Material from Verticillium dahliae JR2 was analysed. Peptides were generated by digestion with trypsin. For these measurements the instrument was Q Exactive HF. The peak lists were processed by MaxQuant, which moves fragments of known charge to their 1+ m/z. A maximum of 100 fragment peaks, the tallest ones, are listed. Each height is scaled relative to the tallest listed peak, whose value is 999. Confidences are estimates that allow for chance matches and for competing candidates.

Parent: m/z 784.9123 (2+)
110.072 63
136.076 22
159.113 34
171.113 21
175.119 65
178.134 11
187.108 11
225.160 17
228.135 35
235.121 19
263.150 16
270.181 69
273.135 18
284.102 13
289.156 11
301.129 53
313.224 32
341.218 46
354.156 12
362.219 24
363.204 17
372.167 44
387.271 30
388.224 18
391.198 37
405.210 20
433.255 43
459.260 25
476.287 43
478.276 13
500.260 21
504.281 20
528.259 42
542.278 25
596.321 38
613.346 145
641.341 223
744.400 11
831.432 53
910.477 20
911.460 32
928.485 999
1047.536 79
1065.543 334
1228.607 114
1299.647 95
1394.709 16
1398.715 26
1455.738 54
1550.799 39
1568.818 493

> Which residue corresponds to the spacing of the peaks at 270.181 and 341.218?
Gap 71.037: alanine (A), residue mass 71.037.

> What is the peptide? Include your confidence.
IGVAYHPSNNELVR (near certain)

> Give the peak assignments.
110.072: H immonium, 136.076: Y immonium, 171.113: b2, 175.119: y1, 228.135: internal-GVA, 235.121: internal-HP, 270.181: b3, 273.135: internal-YH-CO, 301.129: internal-YH, 313.224: a4, 341.218: b4, 372.167: internal-AYH, 387.271: y3, 391.198: internal-GVAY, 476.287: a5, 504.281: b5, 613.346: a6, 641.341: b6, 744.400: y6, 831.432: y7, 910.477: y8-H2O, 911.460: y8-NH3, 928.485: y8, 1047.536: y9-H2O, 1065.543: y9, 1228.607: y10, 1299.647: y11, 1394.709: b13, 1398.715: y12, 1455.738: y13, 1568.818: precursor